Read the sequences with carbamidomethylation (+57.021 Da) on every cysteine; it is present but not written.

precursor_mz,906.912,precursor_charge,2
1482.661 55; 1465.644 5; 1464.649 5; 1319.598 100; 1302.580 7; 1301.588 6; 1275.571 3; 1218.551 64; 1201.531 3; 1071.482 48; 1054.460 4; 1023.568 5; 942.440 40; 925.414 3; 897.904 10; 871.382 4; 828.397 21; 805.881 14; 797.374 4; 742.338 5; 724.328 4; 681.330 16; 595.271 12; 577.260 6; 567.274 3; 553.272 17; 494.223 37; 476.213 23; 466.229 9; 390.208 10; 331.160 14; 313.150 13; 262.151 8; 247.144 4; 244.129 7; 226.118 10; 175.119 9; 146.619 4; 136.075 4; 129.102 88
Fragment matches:
* 175.119 = y1+
* 262.151 = y2+
* 390.208 = y3+
* 553.272 = y4+
* 681.330 = y5+
* 828.397 = y6+
* 942.440 = y7+
* 1071.482 = y8+
* 1218.551 = y9+
* 1319.598 = y10+
* 1482.661 = y11+
* 805.881 = y12++
* 331.160 = b3+
* 494.223 = b4+
* 595.271 = b5+
* 742.338 = b6+
* 871.382 = b7+
* 925.414 = y7-NH3+
* 1054.460 = y8-NH3+
* 1201.531 = y9-NH3+
* 1301.588 = y10-H2O+
* 1302.580 = y10-NH3+
* 1464.649 = y11-H2O+
* 1465.644 = y11-NH3+
* 797.374 = y12-NH3++
* 313.150 = b3-H2O+
* 476.213 = b4-H2O+
* 577.260 = b5-H2O+
* 724.328 = b6-H2O+
* 466.229 = a4+
* 567.274 = a5+
* 897.904 = p-H2O++
* 244.129 = int(DK)
* 136.075 = imm Y
First choice: SDKYTFENFQYQSR
Match probability: 99%
PTMs: none
Elemental formula: C81H113N21O27
Calculated monoisotopic mass: 1811.8115 Da
Matched intensity: 84%
Cleavages seen: 12 of 13
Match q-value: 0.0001
Species: Homo sapiens
Observed mass: 1811.809 Da
Stretches of unproven order: S1-D2

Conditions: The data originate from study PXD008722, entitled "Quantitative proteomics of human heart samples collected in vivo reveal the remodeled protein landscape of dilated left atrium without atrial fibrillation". Species: Homo sapiens. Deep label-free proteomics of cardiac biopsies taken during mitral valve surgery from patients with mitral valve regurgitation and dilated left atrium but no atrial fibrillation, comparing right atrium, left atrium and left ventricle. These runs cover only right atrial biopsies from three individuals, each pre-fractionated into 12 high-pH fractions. Conditions of this sample: material: right atrium biopsy; clinical group: mitral valve regurgitation; fraction: 2. The digesting enzyme was trypsin. These are HCD spectra acquired on Q Exactive.